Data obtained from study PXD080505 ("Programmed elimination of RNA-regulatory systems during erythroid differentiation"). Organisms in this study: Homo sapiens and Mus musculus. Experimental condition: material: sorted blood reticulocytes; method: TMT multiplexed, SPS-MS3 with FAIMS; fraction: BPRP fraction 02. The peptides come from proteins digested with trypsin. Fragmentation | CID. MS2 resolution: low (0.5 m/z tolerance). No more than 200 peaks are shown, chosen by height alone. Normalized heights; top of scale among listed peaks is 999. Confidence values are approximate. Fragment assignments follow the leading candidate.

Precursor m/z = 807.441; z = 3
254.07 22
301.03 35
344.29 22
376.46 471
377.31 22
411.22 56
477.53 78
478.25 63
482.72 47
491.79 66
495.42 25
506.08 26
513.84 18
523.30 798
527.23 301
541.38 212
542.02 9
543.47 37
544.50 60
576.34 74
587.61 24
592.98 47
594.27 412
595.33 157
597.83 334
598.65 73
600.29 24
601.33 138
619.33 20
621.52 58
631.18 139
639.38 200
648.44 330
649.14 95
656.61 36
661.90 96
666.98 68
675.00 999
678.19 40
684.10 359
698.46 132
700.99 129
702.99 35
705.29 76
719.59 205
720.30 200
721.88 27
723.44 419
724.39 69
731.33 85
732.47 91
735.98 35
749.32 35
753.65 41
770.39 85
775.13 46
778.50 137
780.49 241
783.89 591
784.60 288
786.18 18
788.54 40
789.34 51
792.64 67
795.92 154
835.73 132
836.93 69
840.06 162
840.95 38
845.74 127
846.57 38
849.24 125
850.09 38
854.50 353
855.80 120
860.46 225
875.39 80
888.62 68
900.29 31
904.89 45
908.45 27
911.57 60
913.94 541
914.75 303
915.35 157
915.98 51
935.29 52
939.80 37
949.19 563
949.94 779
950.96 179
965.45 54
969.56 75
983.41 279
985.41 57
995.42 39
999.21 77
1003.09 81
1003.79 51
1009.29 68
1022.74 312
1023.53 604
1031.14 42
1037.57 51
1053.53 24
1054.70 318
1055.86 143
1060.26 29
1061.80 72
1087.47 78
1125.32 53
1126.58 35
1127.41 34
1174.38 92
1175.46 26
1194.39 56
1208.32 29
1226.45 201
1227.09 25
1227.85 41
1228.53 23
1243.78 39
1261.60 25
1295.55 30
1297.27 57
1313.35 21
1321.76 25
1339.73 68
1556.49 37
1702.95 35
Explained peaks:
675.00,b11-H2O++
523.30,y2
949.94,b16++
783.89,b13++
913.94,b15++
376.46,y1
723.44,y4
594.27,y3
684.10,b11++
854.50,y5
597.83,b9++
648.44,b10++
1054.70,y7
1022.74,b17++
983.41,y6
860.46,y14++
541.38,b8++
719.59,b12++
1226.45,y9
639.38,b10-H2O++
720.30,y11++
595.33,y3 isotope
1055.86,y7 isotope
849.24,b14++
576.34,y3-H2O
724.39,y4 isotope
1339.73,y10
788.54,y12++
377.31,y1 isotope
Top hit: (+229.16)-LPNFGSHVLTAAEMEAFK(+229.16) [99%]
Chemical formula: C105[13C]8H176N24[15N]2O30S | Intensity explained: 54% | Bonds covered: 13 of 17 | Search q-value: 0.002 | Source protein: GTPase-activating protein and VPS9 domain-containing protein 1 (Gapvd1, Q6PAR5) | Precursor neutral mass: 2419.301 Da | Order not fixed by the main ion series: L1-F4, G5-S6